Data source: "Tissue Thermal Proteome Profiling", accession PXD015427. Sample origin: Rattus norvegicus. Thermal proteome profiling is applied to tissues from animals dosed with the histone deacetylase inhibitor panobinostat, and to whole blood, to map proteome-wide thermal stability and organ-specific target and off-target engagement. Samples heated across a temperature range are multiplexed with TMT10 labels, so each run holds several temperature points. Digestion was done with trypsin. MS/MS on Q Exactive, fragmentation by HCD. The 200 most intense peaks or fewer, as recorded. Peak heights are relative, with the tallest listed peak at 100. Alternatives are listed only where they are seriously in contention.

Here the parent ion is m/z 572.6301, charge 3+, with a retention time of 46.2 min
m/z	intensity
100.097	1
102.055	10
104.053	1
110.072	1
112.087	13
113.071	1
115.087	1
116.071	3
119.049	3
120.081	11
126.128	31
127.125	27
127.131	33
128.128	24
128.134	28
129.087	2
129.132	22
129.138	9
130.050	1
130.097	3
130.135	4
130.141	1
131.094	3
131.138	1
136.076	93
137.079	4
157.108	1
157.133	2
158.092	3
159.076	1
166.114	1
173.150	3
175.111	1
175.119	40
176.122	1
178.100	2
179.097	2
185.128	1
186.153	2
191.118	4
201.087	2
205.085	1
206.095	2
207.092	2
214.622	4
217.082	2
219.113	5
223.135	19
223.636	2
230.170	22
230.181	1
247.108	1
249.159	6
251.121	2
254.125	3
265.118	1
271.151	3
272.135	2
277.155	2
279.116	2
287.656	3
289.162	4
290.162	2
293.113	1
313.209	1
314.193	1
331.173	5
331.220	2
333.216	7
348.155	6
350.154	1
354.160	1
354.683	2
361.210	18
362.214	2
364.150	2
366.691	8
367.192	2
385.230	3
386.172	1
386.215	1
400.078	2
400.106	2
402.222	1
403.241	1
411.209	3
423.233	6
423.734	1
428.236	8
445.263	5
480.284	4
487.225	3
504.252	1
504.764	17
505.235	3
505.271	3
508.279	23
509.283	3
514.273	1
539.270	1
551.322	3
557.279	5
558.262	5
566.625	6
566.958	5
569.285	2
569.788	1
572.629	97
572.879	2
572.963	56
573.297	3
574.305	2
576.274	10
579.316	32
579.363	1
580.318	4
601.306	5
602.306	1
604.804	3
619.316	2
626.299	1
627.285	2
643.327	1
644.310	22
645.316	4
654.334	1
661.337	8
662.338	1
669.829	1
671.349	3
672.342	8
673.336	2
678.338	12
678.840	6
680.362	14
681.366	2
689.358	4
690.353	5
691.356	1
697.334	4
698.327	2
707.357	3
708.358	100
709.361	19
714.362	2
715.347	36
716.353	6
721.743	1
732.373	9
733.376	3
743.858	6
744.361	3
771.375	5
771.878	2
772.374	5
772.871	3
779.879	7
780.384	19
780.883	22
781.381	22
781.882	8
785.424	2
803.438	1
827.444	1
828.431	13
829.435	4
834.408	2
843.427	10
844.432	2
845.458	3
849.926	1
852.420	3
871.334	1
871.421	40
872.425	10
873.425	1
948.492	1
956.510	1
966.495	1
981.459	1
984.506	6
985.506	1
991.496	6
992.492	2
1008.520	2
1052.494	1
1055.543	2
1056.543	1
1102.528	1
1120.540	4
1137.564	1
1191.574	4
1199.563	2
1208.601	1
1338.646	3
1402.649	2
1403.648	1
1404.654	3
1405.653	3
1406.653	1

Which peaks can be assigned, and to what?
  102.055 immonium E
  104.053 immonium M
  112.087 immonium R-NH3
  120.081 immonium F
  126.128 tag reporter
  127.125 tag reporter
  127.131 tag reporter
  128.128 tag reporter
  128.134 tag reporter
  129.132 tag reporter
  129.138 tag reporter
  130.135 tag reporter
  130.141 tag reporter
  131.138 tag reporter
  136.076 immonium Y
  137.079 immonium Y M+1
  157.108 y1-H2O+
  157.133 int(LA-CO)
  158.092 y1-NH3+
  159.076 int(AS)
  166.114 y2++
  175.119 y1+
  176.122 y1+ M+1
  185.128 int(LA)
  191.118 int(FA-CO)
  201.087 int(AE)
  214.622 y3-NH3++
  217.082 int(SE)
  219.113 int(FA)
  223.135 y3++
  223.636 y3++ M+1
  230.170 whole tag
  249.159 int(YL-CO)
  265.118 int(EY-CO)
  271.151 int(NR)
  277.155 int(YL)
  287.656 y4++
  293.113 int(EY)
  313.209 y2-H2O+
  314.193 y2-NH3+
  331.173 y5++
  331.220 y2+
  333.216 a1+
  348.155 int(FAE)
  361.210 b1+
  362.214 b1+ M+1
  364.150 int(AEY)
  366.691 y6++
  367.192 y6++ M+1
  423.233 y7++
  423.734 y7++ M+1
  428.236 y3-NH3+
  445.263 y3+
  480.284 a2+
  487.225 int(SENR)
  504.764 y8++
  505.271 y8++ M+1
  508.279 b2+
  509.283 b2+ M+1
  551.322 a3+
  557.279 y4-NH3+
  566.625 p-H2O+++
  566.958 p-H2O+++ M+1
  569.285 y9++
  569.788 y9++ M+1
  572.629 p+++
  572.963 p+++ M+1
  573.297 p+++ M+2
  579.316 b3+
  580.318 b3+ M+1
  604.804 y10++
  643.327 y5-H2O+
  644.310 y5-NH3+
  645.316 y5-NH3+ M+1
  661.337 y5+
  662.338 y5+ M+1
  669.829 y11-NH3++
  678.338 y11++
  678.840 y11++ M+1
  680.362 a4+
  681.366 a4+ M+1
  690.353 b4-H2O+
  691.356 b4-H2O+ M+1
  708.358 b4+
  709.361 b4+ M+1
  714.362 y6-H2O+
  715.347 y6-NH3+
  716.353 y6-NH3+ M+1
  732.373 y6+
  733.376 y6+ M+1
  827.444 y7-H2O+
  828.431 y7-NH3+
  829.435 y7-NH3+ M+1
  843.427 a5+
  844.432 a5+ M+1
  845.458 y7+
  871.421 b5+
  872.425 b5+ M+1
  873.425 b5+ M+2
  956.510 a6+
  966.495 b6-H2O+
  984.506 b6+
  985.506 b6+ M+1
  991.496 y8-NH3+
  992.492 y8-NH3+ M+1
  1008.520 y8+
  1055.543 b7+
  1056.543 b7+ M+1
  1120.540 y9-NH3+
  1137.564 y9+
  1191.574 y10-NH3+
  1208.601 y10+
  1338.646 y11-NH3+

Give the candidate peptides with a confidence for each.
(tmt)-MFAEYLASENRR
Match probability: 99%
Alternatives: none in contention

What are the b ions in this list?
b1, b2, b3, b4, b5, b6 and b7.

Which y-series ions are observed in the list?
y1, y2, y3, y4, y5, y6, y7, y8, y9, y10 and y11.

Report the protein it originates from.
Coatomer subunit epsilon (Cope, A6KA59), residues 86 to 97; it is shared, with other genes numbering 1.

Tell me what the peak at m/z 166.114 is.
The identity of the m/z 166.114 peak is y2++: the last 2 residues (RR), charge 2+.